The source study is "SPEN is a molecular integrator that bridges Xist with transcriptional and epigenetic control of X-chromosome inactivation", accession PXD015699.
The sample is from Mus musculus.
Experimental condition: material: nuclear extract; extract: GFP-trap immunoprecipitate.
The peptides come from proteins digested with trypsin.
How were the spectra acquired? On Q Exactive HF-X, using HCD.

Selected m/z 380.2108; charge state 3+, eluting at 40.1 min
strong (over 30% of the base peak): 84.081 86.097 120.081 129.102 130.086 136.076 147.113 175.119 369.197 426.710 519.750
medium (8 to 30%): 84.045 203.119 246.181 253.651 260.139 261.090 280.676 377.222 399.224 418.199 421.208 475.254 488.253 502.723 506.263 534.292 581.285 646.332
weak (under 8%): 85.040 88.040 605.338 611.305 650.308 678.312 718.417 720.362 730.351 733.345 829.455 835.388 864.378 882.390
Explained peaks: y1 +K at 147.113, y2 +V at 246.181, y3 +M at 377.222, y4 +E at 506.263, y5 +V at 605.338, y6 +L at 718.417, b3 +YKE at 421.208, b4 +L at 534.292, y1-H2O at 129.102, y1-NH3 at 130.086, y4-H2O at 488.253, y7-H2O at 829.455, imm. E-H2O at 84.045, imm. K-NH3 at 84.081, imm. L/I at 86.097, imm. Y at 136.076
Best candidate: YKELVEMVK, very strong, 99%
Precursor mass error: +0.2 ppm; Matched intensity: 48%; Bond coverage: 6 of 8; Protein: DnaJ homolog subfamily C member 2 (Dnajc2, P54103)